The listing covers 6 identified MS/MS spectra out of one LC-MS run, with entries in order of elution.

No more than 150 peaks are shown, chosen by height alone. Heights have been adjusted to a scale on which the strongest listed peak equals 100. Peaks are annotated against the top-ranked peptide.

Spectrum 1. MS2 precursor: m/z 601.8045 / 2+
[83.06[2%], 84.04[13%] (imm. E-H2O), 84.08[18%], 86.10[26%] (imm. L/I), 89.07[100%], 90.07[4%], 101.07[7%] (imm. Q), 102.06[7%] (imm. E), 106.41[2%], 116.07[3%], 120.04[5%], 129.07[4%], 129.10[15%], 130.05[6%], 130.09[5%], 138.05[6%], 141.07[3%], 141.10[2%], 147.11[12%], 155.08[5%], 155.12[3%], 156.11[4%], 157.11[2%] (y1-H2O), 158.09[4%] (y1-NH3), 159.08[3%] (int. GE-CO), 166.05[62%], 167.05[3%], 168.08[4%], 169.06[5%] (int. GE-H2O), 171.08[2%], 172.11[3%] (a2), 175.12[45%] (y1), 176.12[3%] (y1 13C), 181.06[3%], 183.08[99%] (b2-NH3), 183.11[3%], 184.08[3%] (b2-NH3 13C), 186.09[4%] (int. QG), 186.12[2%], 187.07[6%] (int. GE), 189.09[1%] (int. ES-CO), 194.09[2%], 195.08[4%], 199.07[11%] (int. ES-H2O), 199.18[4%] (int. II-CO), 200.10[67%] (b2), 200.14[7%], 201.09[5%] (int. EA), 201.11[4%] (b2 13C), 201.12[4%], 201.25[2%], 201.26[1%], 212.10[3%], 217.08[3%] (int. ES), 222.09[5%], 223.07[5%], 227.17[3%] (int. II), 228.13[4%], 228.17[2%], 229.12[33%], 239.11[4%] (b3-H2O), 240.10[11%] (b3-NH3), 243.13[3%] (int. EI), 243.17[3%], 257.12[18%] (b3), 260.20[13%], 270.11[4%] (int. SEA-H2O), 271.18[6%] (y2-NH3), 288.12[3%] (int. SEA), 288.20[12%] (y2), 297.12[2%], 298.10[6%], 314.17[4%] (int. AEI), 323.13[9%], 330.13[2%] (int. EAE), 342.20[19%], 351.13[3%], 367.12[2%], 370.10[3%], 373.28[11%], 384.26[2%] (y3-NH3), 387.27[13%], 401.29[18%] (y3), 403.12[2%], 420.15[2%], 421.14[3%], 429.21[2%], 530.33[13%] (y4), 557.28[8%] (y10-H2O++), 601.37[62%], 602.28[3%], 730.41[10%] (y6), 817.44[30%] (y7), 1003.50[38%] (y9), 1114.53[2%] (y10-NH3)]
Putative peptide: AQGESEAEIIR [0.99]

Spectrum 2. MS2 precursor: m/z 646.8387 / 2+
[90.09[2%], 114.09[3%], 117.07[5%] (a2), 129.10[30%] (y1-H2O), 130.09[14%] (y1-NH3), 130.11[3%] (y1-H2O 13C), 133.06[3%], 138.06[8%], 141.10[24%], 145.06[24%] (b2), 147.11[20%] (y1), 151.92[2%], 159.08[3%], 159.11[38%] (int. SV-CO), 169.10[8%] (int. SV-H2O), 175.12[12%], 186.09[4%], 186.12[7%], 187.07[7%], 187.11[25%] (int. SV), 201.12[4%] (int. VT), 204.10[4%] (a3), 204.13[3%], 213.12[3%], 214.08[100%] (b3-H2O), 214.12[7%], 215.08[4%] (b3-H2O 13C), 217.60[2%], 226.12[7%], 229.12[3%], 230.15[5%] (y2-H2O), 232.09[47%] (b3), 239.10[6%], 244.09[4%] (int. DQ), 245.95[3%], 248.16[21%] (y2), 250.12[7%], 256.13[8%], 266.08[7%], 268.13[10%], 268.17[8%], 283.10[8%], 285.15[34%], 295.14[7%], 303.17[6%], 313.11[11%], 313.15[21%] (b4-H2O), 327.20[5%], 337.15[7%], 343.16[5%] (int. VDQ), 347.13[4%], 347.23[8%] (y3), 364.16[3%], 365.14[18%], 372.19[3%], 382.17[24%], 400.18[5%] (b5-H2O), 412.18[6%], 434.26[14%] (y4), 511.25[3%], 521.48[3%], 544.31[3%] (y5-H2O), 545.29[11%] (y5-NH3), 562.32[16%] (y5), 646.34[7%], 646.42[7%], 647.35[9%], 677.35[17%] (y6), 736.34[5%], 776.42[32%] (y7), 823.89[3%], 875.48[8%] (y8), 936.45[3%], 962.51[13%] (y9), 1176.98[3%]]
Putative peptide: SGSVSVVDQSVTK [0.99]

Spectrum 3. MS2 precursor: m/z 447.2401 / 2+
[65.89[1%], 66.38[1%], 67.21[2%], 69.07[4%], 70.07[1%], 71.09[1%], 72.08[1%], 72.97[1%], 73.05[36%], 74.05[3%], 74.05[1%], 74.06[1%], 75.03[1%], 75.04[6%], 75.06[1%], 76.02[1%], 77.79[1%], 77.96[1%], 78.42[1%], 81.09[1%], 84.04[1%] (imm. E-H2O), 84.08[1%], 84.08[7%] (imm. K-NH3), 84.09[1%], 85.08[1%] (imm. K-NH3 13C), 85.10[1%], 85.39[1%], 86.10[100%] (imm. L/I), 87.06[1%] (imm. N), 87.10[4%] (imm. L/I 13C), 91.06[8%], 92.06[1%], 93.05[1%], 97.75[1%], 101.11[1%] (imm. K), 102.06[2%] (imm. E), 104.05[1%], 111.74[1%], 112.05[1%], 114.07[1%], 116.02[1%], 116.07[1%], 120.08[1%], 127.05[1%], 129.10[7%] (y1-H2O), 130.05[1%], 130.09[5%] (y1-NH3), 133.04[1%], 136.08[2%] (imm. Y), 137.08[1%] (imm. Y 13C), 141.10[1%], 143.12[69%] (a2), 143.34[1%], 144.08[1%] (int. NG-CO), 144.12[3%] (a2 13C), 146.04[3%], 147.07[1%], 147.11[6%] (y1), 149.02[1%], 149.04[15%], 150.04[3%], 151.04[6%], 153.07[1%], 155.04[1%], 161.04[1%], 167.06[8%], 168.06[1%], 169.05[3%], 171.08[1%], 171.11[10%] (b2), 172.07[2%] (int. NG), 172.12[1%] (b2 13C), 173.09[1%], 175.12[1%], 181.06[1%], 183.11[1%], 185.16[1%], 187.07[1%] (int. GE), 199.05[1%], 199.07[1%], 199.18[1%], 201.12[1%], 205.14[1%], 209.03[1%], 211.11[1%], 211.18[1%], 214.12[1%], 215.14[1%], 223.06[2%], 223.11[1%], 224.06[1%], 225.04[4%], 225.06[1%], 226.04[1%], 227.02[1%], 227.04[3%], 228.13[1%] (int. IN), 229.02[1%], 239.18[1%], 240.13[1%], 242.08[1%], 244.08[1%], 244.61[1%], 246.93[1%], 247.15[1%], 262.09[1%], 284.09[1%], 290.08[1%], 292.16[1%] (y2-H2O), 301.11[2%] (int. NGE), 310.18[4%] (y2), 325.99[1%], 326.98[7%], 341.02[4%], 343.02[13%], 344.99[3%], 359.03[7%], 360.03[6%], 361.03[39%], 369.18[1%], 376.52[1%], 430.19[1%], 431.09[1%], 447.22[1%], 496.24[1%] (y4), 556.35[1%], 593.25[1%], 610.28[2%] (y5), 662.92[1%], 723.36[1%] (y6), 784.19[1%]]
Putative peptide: GLINGEYK [0.99]

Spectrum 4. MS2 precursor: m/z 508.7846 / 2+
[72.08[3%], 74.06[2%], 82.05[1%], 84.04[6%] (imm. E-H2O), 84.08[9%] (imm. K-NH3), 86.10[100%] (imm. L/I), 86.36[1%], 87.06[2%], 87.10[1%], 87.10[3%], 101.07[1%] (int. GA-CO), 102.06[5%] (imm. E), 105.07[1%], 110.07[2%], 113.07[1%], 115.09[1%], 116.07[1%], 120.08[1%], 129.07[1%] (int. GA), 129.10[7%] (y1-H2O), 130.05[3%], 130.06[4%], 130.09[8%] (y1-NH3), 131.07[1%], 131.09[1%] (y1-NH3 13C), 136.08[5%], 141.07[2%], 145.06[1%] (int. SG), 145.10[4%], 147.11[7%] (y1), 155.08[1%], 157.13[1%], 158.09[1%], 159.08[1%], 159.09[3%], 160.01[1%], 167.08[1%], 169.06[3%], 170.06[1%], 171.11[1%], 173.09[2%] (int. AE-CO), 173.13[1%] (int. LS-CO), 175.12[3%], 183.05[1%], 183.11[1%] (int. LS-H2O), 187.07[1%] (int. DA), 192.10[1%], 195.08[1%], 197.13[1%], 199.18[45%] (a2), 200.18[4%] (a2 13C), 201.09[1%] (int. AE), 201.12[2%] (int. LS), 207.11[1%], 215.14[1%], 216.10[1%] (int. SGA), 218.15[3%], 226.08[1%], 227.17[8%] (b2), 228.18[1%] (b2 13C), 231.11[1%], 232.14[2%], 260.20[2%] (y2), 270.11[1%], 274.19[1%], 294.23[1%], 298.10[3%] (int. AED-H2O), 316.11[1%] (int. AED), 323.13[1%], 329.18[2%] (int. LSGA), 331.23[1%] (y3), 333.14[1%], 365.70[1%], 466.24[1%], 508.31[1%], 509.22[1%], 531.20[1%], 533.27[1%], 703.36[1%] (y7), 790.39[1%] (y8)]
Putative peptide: LLSGAEDALK [0.90]

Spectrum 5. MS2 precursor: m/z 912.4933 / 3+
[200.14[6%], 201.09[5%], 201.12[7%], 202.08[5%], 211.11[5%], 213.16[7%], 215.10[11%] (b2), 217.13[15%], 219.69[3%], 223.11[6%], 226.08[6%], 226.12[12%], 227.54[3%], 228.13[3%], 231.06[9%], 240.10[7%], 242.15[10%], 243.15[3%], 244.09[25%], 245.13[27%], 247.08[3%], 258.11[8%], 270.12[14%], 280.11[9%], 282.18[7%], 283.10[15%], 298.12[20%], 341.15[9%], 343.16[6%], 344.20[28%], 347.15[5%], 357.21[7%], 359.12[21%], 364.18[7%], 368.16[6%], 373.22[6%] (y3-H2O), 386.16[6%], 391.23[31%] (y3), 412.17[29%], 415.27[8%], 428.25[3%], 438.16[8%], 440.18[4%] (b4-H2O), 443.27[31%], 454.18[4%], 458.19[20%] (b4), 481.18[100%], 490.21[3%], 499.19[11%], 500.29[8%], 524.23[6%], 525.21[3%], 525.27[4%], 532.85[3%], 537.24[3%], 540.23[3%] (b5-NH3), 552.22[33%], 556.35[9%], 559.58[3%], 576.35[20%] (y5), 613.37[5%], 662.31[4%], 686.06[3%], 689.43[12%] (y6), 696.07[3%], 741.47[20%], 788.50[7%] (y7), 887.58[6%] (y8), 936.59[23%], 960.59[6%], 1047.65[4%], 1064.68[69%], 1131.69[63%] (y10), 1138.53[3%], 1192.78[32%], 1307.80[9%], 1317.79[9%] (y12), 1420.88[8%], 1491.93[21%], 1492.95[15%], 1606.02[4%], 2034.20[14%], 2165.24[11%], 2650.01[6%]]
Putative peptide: VDDQVLSYLQEQSVPFVVIGKPFK [0.90]

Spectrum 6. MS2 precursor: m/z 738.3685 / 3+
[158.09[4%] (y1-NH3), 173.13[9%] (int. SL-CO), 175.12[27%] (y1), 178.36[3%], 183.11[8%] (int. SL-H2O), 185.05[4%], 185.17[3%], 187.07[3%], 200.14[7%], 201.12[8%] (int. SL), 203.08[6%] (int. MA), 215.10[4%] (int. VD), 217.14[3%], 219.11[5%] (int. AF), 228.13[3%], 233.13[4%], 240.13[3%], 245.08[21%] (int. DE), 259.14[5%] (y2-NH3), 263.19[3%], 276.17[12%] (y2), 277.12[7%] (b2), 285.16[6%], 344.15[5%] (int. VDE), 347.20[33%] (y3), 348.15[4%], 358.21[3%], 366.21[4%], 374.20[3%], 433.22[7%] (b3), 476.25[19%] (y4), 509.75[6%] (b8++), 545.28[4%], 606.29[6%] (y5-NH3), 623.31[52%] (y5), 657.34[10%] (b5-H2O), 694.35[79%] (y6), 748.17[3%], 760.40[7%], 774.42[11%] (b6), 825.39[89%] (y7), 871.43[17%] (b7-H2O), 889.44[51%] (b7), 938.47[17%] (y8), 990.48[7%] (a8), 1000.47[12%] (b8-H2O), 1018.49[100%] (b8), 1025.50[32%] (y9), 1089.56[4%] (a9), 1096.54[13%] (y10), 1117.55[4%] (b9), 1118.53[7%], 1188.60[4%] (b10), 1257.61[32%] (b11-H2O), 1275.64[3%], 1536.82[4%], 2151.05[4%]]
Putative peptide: EFRELVDEVASLMAFEATR [0.99]

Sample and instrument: Sampled organism(s): Priestia megaterium NBRC 15308 = ATCC 14581. The study examines the expression of two isoleucyl-tRNA synthetase genes (ileS1, constitutive; ileS2, stress-induced and conferring mupirocin resistance) in Priestia megaterium. Cells were grown under control conditions and with mupirocin, and their proteomes were analysed. Proteomic analysis of Priestia megaterium cells on a Q Exactive mass spectrometer. Experimental condition: strain: NBRC 15308 (ATCC 14581). Digestion: trypsin. Data acquired on Q Exactive.